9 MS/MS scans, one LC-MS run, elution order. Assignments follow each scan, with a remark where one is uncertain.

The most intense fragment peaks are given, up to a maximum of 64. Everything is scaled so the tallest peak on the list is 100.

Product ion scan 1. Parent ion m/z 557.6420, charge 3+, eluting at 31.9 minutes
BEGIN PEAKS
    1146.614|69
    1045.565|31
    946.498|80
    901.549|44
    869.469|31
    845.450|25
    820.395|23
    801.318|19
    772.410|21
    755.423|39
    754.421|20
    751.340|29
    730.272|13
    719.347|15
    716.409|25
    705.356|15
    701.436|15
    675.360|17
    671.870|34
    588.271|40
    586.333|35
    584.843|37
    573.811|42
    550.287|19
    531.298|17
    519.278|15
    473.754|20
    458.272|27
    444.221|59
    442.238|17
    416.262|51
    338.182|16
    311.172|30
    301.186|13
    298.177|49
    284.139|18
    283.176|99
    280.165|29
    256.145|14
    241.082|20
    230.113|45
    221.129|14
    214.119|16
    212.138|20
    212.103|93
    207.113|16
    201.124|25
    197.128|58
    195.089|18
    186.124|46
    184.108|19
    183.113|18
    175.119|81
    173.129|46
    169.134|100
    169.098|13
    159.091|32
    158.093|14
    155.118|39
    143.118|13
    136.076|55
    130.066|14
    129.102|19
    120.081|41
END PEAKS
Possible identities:
- AGTVPVTVTEK[+57.0215]DGALR - 70%
Neutral mass: 1669.904 Da
What each peak is:
175.119: y1
416.262: y4
716.409: y6
845.450: y7
946.498: y8
473.754: y8²⁺
1045.565: y9
1146.614: y10
573.811: y10²⁺
671.870: y12²⁺
230.113: b3
158.093: y1-NH3
212.103: b3-H2O
311.172: b4-H2O
280.165: internal TVP-H2O
298.177: internal TVP

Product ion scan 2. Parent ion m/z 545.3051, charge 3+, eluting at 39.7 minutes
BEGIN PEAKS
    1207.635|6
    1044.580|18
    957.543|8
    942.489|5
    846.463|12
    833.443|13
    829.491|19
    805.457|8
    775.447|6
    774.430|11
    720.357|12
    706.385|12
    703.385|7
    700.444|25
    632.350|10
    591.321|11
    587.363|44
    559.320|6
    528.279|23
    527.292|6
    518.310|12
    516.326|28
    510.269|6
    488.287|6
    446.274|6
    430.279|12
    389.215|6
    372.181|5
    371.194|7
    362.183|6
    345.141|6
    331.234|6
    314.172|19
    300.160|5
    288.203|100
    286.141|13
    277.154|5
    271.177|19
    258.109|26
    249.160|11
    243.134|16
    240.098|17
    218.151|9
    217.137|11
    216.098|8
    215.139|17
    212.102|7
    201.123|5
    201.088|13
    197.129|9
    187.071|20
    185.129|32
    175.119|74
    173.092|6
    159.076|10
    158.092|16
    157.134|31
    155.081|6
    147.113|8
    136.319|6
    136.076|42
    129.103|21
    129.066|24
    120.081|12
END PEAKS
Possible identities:
- LAELYSQELAGK[+57.0215]VR - 70%
Neutral mass: 1632.893 Da
What each peak is:
175.119: y1
516.326: y4
587.363: y5
700.444: y6
829.491: y7
957.543: y8
1044.580: y9
1207.635: y10
185.129: b2
314.172: b3
158.092: y1-NH3
157.134: a2
345.141: internal SQE
371.194: internal QEL
136.076: Imm-Y

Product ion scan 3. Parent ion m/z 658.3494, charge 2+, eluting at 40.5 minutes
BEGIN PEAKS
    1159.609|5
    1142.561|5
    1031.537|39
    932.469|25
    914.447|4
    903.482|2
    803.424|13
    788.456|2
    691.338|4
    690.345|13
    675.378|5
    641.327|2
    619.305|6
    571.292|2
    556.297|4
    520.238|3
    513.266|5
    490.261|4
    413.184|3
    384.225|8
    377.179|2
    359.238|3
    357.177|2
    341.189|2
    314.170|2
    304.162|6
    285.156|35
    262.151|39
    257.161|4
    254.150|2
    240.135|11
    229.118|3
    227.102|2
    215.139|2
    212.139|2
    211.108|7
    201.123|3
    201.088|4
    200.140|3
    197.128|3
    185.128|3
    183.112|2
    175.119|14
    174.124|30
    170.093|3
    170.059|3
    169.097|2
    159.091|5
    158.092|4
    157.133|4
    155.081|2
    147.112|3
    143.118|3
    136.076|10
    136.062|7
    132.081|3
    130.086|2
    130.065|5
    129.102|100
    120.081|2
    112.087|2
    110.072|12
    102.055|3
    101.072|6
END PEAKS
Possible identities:
- [+57.0215]-VQVEIAEIDSR - 90%
Formula: C55H94N16O21
Calculated mass: 1314.6779 Da
Precursor mass error: +4.8 ppm
Protein match: Polyribonucleotide nucleotidyltransferase (pnp, A0ABY6IDH1)
Neutral mass: 1314.684 Da
What each peak is:
175.119: y1
262.151: y2
377.179: y3
490.261: y4
619.305: y5
690.345: y6
803.424: y7
932.469: y8
1031.537: y9
1159.609: y10
285.156: b2
384.225: b3
513.266: b4
158.092: y1-NH3
914.447: y8-H2O
1142.561: y10-NH3
571.292: y10-H2O²⁺
129.102: a1
257.161: a2
157.133: internal IA-CO
185.128: internal IA
201.088: internal AE
201.123: internal VE-CO
211.108: internal VE-H2O
229.118: internal VE
314.170: internal EIA
357.177: internal QVE
101.072: Imm-Q
102.055: Imm-E
112.087: Imm-R-NH3

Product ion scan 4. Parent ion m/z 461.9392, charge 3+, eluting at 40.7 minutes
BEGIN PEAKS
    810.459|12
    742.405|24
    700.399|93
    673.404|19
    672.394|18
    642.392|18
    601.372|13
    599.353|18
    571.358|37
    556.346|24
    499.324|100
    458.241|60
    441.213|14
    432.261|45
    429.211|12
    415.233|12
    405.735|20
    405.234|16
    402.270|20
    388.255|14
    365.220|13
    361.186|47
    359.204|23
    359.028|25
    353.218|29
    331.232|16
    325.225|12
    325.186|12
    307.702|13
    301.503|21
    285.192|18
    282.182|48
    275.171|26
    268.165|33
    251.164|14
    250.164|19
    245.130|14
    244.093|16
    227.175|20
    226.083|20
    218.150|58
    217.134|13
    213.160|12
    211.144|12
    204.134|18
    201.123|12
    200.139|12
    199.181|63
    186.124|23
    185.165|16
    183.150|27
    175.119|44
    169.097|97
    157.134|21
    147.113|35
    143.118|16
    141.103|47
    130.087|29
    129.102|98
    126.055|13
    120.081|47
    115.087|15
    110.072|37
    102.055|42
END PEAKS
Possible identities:
- [+57.0215]-VKFPINEPAIAK - 40%
- [+57.0215]-VKFPINEPALAK - 15%
- VK[+57.0215]FPINEPAIAK - 15%
Neutral mass: 1382.796 Da
What each peak is (first sequence):
147.113: y1
218.150: y2
331.232: y3
402.270: y4
499.324: y5
250.164: y5²⁺
742.405: y7
285.192: b2
432.261: b3
642.392: b5
130.087: y1-NH3
200.139: y2-H2O
201.123: y2-NH3
268.165: b2-NH3
415.233: b3-NH3
129.102: a1
282.182: internal PAI
325.186: internal PIN
353.218: internal PAIA
102.055: Imm-E
120.081: Imm-F

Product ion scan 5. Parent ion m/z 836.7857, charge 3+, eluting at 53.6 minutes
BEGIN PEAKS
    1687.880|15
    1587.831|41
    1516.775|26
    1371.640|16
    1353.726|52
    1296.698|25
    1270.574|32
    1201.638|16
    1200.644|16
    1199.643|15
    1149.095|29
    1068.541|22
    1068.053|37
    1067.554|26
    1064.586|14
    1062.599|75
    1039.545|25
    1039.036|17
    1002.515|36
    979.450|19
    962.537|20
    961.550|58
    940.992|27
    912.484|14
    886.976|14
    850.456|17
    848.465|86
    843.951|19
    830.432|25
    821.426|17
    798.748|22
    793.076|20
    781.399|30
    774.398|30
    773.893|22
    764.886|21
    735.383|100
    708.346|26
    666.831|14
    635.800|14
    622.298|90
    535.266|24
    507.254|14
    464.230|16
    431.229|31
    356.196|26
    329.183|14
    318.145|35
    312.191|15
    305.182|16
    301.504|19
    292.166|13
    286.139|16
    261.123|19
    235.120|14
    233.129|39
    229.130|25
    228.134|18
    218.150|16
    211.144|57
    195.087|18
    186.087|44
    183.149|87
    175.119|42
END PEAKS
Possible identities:
- LPYGPVGHVAYGPHTLLLSATMGR isolated at M+1 - 99%
Formula: C115H179N31O30S
Calculated mass: 2506.3155 Da
Neutral mass: 2507.335 Da (M+1 peak)
What each peak is:
175.119: y1
464.230: y4
535.266: y5
622.298: y6
735.383: y7
848.465: y8
961.550: y9
1062.599: y10
1199.643: y11
1296.698: y12
1353.726: y13
1516.775: y14
1587.831: y15
843.951: y16²⁺
912.484: y17²⁺
940.992: y18²⁺
1067.554: y21²⁺
1149.095: y22²⁺
798.748: y23³⁺
211.144: b2
431.229: b4
821.426: b8
773.893: b15²⁺
830.432: b16²⁺
886.976: b17²⁺
356.196: b3-H2O
764.886: b15-H2O²⁺
183.149: a2
195.087: internal GH
233.129: internal PY-CO
235.120: internal PH
261.123: internal PY
318.145: internal PYG
774.398: b15²⁺ iso1
1068.053: y21²⁺ iso1
1200.644: y11 iso1
1201.638: y11 iso2

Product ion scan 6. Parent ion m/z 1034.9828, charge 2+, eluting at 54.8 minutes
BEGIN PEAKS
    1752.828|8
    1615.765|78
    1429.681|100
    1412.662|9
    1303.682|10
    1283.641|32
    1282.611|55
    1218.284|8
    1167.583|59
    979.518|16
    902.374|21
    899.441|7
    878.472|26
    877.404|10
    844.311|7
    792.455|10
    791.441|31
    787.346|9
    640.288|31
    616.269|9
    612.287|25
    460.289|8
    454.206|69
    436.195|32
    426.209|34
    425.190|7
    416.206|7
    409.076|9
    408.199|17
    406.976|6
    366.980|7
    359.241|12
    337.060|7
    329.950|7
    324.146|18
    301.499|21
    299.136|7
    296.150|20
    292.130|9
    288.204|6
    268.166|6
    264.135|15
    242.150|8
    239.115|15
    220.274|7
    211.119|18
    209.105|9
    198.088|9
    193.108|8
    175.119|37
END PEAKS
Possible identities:
- [+57.0215]-GTTHWFDMGTSPSFTAIR - 75%
Neutral mass: 2067.951 Da
What each peak is:
175.119: y1
288.204: y2
359.241: y3
460.289: y4
791.441: y7
878.472: y8
979.518: y9
1167.583: y11
1282.611: y12
1429.681: y13
1615.765: y14
1752.828: y15
454.206: b4
640.288: b5
787.346: b6
902.374: b7
1412.662: y13-NH3
198.088: b2-H2O
299.136: b3-H2O
436.195: b4-H2O
426.209: a4
612.287: a5
211.119: internal TH-CO
239.115: internal TH
296.150: internal HW-CO
324.146: internal HW

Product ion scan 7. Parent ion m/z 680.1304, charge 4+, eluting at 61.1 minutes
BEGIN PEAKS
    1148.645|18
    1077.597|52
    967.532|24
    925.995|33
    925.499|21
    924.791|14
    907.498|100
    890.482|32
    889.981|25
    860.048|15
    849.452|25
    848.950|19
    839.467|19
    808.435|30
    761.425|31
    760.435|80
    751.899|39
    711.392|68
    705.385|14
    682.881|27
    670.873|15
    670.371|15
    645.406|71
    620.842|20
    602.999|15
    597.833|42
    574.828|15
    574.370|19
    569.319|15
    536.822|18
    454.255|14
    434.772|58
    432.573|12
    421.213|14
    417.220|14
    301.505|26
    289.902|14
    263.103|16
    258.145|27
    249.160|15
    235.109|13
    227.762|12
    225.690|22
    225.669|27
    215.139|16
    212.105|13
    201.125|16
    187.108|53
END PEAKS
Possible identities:
- KTQRPEVAGLGGLGGFAGLFDASALKR isolated at M+1 - 99%
Formula: C121H198N36O35
Calculated mass: 2715.4820 Da
Protein match: Phosphoribosylformylglycinamidine cyclo-ligase (purM, A0ABY6I8B9)
Neutral mass: 2716.492 Da (M+1 peak)
What each peak is:
574.370: y5
645.406: y6
760.435: y7
907.498: y8
454.255: y8²⁺
1077.597: y10
1148.645: y11
574.828: y11²⁺
432.573: y12³⁺
705.385: y14²⁺
602.999: y19³⁺
839.467: b7
967.532: b9
569.319: b11²⁺
597.833: b12²⁺
682.881: b14²⁺
711.392: b15²⁺
848.950: b18²⁺
890.482: y8-NH3
235.109: internal FD-CO
263.103: internal FD
849.452: b18²⁺ iso1

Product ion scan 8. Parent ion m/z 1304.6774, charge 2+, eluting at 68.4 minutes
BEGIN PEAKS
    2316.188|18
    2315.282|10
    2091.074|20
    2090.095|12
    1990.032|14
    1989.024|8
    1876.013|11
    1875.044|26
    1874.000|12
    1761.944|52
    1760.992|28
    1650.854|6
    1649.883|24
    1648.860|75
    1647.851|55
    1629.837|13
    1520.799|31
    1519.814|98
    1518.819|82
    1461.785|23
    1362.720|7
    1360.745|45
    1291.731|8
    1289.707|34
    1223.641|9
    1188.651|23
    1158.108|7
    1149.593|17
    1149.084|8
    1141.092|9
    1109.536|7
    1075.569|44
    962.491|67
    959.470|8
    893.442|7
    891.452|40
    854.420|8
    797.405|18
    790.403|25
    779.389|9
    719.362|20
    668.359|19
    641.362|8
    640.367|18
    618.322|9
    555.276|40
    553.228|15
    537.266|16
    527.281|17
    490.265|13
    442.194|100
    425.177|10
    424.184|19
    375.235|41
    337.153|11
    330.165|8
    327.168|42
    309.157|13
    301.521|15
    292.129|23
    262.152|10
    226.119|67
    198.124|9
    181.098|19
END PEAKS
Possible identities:
- YQPQTDLLEGTATLLATATQDLSR isolated at M+2 - 99%
Formula: C112H184N30O41
Calculated mass: 2605.3235 Da
Neutral mass: 2607.340 Da (M+2 peak)
What each peak is:
262.152: y2
375.235: y3
490.265: y4
618.322: y5
719.362: y6
790.403: y7
891.452: y8
962.491: y9
1075.569: y10
1188.651: y11
1289.707: y12
1360.745: y13
1461.785: y14
1518.819: y15
1647.851: y16
1874.000: y18
2090.095: y20
1158.108: y22²⁺
292.129: b2
959.470: b8
1989.024: b19
1629.837: y16-H2O
1149.084: y22-H2O²⁺
1149.593: y22-NH3²⁺
198.124: internal QP-CO
226.119: internal QP
309.157: internal PQT-H2O
327.168: internal PQT
330.165: internal TDL
442.194: internal PQTD
555.276: internal PQTDL
668.359: internal PQTDLL
1519.814: y15 iso1
1648.860: y16 iso1
1990.032: b19 iso1

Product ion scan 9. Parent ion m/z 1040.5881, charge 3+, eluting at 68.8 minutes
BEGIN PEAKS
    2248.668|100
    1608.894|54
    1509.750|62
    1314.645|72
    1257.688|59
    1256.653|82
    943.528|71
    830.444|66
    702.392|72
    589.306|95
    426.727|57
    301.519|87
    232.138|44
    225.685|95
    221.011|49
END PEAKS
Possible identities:
- RMTTEEPGQLLGPVPAALLSLLQISQQAR isolated at M+2 - 55%
Neutral mass: 3118.742 Da (M+2 peak)
What each peak is:
589.306: y5
702.392: y6
830.444: y7
943.528: y8
1256.653: b11
1509.750: b14

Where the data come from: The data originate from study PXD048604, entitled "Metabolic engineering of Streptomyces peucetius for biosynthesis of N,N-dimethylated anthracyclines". Sample from Streptomyces peucetius subsp. caesius. The digesting enzyme was trypsin. The spectra come from Q Exactive HF, and fragmentation was by HCD.